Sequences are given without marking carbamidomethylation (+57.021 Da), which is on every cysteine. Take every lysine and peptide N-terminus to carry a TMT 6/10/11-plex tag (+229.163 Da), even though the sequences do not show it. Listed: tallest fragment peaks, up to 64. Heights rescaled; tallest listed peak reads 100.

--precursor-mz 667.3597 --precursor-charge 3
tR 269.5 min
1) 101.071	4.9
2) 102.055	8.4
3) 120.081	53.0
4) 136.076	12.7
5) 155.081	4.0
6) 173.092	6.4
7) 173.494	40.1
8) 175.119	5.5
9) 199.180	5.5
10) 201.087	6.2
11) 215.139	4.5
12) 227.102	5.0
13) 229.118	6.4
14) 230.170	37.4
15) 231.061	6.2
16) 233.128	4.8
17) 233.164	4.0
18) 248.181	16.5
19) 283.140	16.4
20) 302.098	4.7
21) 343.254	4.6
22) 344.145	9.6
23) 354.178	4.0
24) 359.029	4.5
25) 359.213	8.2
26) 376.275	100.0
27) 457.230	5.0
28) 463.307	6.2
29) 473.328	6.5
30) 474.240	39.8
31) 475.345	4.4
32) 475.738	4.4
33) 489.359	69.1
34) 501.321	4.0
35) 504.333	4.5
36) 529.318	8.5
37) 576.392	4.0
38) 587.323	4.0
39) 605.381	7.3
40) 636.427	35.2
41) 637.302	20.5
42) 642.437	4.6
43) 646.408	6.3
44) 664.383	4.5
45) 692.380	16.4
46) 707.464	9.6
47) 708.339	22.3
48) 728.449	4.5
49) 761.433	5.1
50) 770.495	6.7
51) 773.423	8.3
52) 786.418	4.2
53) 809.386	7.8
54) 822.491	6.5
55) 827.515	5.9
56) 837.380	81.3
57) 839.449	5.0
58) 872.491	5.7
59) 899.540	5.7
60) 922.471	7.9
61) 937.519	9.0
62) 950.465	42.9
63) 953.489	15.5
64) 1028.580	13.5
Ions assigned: 376.275 [y1 +K]; 489.359 [y2 +L]; 636.427 [y3 +F]; 707.464 [y4 +A]; 822.491 [y5 +D]; 937.519 [y6 +D]; 359.213 [b1 +E]; 474.240 [b2 +N(deam)]; 637.302 [b3 +Y]; 708.339 [b4 +A]; 837.380 [b5 +E]; 950.465 [b6 +L]; 809.386 [a5]; 922.471 [a6]; 173.092 [int(AE-CO)]; 201.087 [int(AE)]; 229.118 [int(LD)]; 231.061 [int(DD)]; 302.098 [int(DDA)]; 344.145 [int(LDD)]; 457.230 [int(LLDD)]; 102.055 [E immonium]; 120.081 [F immonium]; 136.076 [Y immonium]; 230.170 [intact tag]
First choice: EN(deam)YAELLDDAFLK 99%
Intensity explained: 68%
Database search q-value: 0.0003
Neutral mass: 1999.057 Da
Stretches of unproven order: none

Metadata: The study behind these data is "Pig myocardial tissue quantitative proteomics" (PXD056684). Sample: Sus scrofa domesticus. Digestion: trypsin. Instrument and fragmentation method: Orbitrap Fusion, HCD.